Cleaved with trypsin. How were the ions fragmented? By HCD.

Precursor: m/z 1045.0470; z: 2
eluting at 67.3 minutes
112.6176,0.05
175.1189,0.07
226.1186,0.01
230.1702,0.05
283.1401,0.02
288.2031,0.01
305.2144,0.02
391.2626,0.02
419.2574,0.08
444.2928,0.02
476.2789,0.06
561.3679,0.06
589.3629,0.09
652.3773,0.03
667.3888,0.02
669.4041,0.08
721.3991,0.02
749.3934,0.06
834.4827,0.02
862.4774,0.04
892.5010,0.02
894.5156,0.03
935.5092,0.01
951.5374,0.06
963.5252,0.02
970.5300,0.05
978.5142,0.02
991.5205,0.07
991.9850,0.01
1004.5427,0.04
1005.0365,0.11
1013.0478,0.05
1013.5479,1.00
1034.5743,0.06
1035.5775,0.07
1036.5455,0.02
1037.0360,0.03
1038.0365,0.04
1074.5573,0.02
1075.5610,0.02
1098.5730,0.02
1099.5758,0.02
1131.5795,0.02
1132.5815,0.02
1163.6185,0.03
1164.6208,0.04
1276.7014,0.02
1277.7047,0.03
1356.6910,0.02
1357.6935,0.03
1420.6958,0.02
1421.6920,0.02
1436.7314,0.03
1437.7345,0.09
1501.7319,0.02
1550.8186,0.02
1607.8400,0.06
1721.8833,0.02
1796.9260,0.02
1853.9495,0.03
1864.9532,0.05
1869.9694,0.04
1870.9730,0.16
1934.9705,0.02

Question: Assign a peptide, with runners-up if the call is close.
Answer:
#1 [TMTpro]-NGIC[Carbamidomethyl]LEM[Oxidation]GPQPQGVLR, very high

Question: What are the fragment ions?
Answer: 175.12 y1+, 288.20 y2+, 444.29 y4+, 669.40 y6+, 894.52 y8+, 951.54 y9+, 1098.57 y10+, 419.26 b1+, 476.28 b2+, 589.36 b3+, 749.39 b4+, 862.48 b5+, 991.52 b6+, 1420.70 b10+, 652.38 y6-NH3+, 1034.57 y10-CH4SO+, 1163.62 y11-CH4SO+, 1276.70 y12-CH4SO+, 1436.73 y13-CH4SO+, 1074.56 b7-CH4SO+, 1131.58 b8-CH4SO+, 1356.69 b10-CH4SO+, 391.26 a1+, 561.37 a3+, 721.40 a4+, 834.48 a5+, 963.53 a6+, 1013.05 prec-CH4SO++, 283.14 int GPQ, 305.21 whole tag, 1035.58 y10-CH4SO+ iso1, 1075.56 b7-CH4SO+ iso1, 1099.58 y10+ iso1, 1132.58 b8-CH4SO+ iso1, 1421.69 b10+ iso1

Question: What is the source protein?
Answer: N-acyl-aromatic-L-amino acid amidohydrolase (carboxylate-forming) (Acy3, Q91XE4, Mus musculus), residues 172 to 187.

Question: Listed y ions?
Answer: y1, y2, y4, y6, y8, y9 and y10.